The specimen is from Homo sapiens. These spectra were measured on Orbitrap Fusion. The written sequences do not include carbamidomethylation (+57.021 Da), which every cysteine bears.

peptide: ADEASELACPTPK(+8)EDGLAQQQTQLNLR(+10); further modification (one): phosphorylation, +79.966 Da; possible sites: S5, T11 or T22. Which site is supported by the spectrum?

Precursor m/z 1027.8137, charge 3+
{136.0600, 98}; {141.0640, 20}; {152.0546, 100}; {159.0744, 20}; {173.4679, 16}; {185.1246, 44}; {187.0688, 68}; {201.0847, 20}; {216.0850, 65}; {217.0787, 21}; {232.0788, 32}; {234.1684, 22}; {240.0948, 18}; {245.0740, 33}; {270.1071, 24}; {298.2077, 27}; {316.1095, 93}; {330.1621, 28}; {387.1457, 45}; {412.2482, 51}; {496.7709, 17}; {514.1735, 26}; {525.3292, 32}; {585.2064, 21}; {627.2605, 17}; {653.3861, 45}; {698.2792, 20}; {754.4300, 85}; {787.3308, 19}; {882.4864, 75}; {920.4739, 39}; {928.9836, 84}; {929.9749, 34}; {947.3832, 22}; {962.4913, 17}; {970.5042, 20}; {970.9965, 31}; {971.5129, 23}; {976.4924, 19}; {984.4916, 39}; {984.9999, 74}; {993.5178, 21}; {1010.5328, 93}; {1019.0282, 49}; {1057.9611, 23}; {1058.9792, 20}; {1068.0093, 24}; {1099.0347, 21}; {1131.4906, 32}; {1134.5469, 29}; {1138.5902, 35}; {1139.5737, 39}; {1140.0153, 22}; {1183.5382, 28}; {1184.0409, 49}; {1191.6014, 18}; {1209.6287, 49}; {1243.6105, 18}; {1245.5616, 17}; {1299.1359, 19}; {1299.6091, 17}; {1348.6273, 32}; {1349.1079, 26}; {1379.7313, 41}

The peptide is ADEASELACPT(ph)PK(+8)EDGLAQQQTQLNLR(+10), with the modification on T11. What is seen for b9 at 947.3832, y18++ at 1068.0093 and y20++ at 1183.5382 fits T11 and does not fit S5. With the modification on T11 there is a fit to y6 at 754.4300, y7 at 882.4864 and y16++ at 928.9836; with it on T22 there is not.

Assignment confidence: 99%
Peak assignments:
y1: 185.1246
y2: 298.2077
y3: 412.2482
y4: 525.3292
y5: 653.3861
y6: 754.4300
y7: 882.4864
y8: 1010.5328
y9: 1138.5902
y10: 1209.6287
y12: 1379.7313
y16++: 928.9836
y18++: 1068.0093
y20++: 1183.5382
b2: 187.0688
b3: 316.1095
b4: 387.1457
b8: 787.3308
b9: 947.3832
y8-NH3: 993.5178
y8-H2O++: 496.7709
y10-H2O: 1191.6014
y16-NH3++: 920.4739
y17-H3PO4++: 970.5042
y18-H3PO4++: 1019.0282
y19-H3PO4++: 1099.0347
y20-H3PO4++: 1134.5469
y23-H3PO4++: 1299.1359
b6-H2O: 585.2064
b7-H2O: 698.2792
a2: 159.0744
internal EA: 201.0847
internal SE: 217.0787
internal PK(+8): 234.1684
internal DE: 245.0740
internal SEL: 330.1621
y17-H3PO4++ isotope: 970.9965
y17-H3PO4++ 2nd isotope: 971.5129
y20++ isotope: 1184.0409